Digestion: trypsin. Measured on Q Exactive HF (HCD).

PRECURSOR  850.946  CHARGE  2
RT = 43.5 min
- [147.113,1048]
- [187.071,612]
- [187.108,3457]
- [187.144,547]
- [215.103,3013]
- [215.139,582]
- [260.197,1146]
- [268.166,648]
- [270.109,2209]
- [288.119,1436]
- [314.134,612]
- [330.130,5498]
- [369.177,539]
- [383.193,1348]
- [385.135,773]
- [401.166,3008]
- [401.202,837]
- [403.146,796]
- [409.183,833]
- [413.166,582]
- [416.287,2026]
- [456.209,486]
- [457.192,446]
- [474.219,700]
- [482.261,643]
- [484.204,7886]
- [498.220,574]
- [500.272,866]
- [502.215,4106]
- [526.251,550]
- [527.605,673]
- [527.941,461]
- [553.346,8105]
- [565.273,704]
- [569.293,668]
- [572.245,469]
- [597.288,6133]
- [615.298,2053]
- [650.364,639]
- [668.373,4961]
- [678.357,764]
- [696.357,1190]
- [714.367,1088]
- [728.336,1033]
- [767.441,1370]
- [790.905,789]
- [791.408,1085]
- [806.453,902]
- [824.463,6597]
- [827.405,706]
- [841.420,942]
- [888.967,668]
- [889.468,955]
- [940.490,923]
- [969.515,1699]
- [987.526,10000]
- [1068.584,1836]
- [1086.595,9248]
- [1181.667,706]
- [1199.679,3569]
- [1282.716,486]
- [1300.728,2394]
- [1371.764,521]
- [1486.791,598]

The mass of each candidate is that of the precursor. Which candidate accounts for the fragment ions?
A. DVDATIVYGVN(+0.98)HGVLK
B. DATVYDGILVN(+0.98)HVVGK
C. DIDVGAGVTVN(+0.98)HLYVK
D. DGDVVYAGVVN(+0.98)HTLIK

A; DVDATIVYGVN(+0.98)HGVLK. The matched b and y ions number 19 for A, 3 for B, 1 for C and 2 for D.

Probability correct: 0.99
Annotated peaks:
147.113,y(1)
187.071,internal-DA
187.108,a(2)
187.144,internal-TI-28
215.103,b(2)
215.139,internal-TI
260.197,y(2)
270.109,internal-DAT-18
288.119,internal-DAT
330.130,b(3)
401.166,b(4)
401.202,internal-DATI
409.183,internal-GVN(+0.98)H
416.287,y(4)
474.219,a(5)
484.204,b(5)-18
502.215,b(5)
553.346,y(5)
597.288,b(6)-18
615.298,b(6)
668.373,y(6)
696.357,b(7)-18
714.367,b(7)
767.441,y(7)
824.463,y(8)
987.526,y(9)
1086.595,y(10)
1199.679,y(11)
1282.716,y(12)-18
1300.728,y(12)
1371.764,y(13)
1486.791,y(14)